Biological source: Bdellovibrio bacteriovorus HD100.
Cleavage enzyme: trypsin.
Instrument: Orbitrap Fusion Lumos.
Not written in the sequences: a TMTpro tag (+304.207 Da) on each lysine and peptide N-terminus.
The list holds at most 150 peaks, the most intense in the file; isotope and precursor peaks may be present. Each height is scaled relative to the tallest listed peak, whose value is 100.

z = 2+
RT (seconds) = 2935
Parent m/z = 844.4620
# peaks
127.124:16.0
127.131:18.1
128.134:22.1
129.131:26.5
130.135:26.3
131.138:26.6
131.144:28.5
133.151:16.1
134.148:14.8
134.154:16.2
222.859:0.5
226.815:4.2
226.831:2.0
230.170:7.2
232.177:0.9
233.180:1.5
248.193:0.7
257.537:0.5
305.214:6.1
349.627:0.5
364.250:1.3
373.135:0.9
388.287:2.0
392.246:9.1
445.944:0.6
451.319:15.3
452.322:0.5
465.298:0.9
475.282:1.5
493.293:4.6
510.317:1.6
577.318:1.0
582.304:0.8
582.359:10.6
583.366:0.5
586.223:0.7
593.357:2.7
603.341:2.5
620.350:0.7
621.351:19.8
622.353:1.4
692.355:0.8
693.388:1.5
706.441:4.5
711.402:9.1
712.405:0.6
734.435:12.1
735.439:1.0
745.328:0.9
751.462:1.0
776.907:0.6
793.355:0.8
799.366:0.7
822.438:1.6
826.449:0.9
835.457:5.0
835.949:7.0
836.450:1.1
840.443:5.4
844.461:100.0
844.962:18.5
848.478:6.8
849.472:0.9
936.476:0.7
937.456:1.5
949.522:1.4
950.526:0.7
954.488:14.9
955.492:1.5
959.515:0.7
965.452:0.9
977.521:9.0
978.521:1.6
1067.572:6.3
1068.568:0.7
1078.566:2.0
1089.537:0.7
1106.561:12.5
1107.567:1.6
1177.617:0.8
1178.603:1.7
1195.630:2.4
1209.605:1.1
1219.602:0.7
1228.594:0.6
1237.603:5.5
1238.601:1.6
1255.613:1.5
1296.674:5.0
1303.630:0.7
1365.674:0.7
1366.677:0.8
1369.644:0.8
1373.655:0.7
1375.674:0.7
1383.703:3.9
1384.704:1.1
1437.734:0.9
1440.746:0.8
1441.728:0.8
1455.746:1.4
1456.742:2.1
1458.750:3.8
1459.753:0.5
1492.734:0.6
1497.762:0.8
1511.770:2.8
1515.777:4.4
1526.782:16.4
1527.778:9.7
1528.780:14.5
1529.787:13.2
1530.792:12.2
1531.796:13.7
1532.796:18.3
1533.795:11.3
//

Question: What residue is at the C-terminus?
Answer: Lysine, K.

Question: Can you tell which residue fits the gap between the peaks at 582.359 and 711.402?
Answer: The separation is 129.043, consistent with glutamate (E) at residue mass 129.043.

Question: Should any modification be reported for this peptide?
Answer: The answer is no.

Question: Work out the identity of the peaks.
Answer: [(127.124, "reporter ion"), (127.131, "reporter ion"), (128.134, "reporter ion"), (129.131, "reporter ion"), (130.135, "reporter ion"), (131.138, "reporter ion"), (131.144, "reporter ion"), (133.151, "reporter ion"), (134.148, "reporter ion"), (134.154, "reporter ion"), (305.214, "tag ion"), (364.250, "a1"), (373.135, "internal NEE"), (392.246, "b1"), (451.319, "y1"), (452.322, "y1 isotope"), (465.298, "a2"), (475.282, "b2-H2O"), (493.293, "b2"), (582.359, "y2"), (583.366, "y2 isotope"), (593.357, "a3"), (603.341, "b3-H2O"), (621.351, "b3"), (622.353, "b3 isotope"), (693.388, "y3-H2O"), (706.441, "a4"), (711.402, "y3"), (712.405, "y3 isotope"), (734.435, "b4"), (735.439, "b4 isotope"), (822.438, "y4-H2O"), (835.457, "precursor-H2O++"), (835.949, "precursor-NH3++"), (836.450, "precursor-NH3++ isotope"), (840.443, "y4"), (844.461, "precursor++"), (844.962, "precursor++ isotope"), (848.478, "b5"), (936.476, "y5-H2O"), (937.456, "y5-NH3"), (949.522, "a6"), (950.526, "a6 isotope"), (954.488, "y5"), (955.492, "y5 isotope"), (959.515, "b6-H2O"), (977.521, "b6"), (978.521, "b6 isotope"), (1067.572, "y6"), (1068.568, "y6 isotope"), (1078.566, "a7"), (1089.537, "b7-NH3"), (1106.561, "b7"), (1107.567, "b7 isotope"), (1177.617, "y7-H2O"), (1178.603, "y7-NH3"), (1195.630, "y7"), (1209.605, "a8"), (1219.602, "b8-H2O"), (1237.603, "b8"), (1238.601, "b8 isotope"), (1296.674, "y8")]

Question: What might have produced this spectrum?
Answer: STQINEEMK
Confidence: confident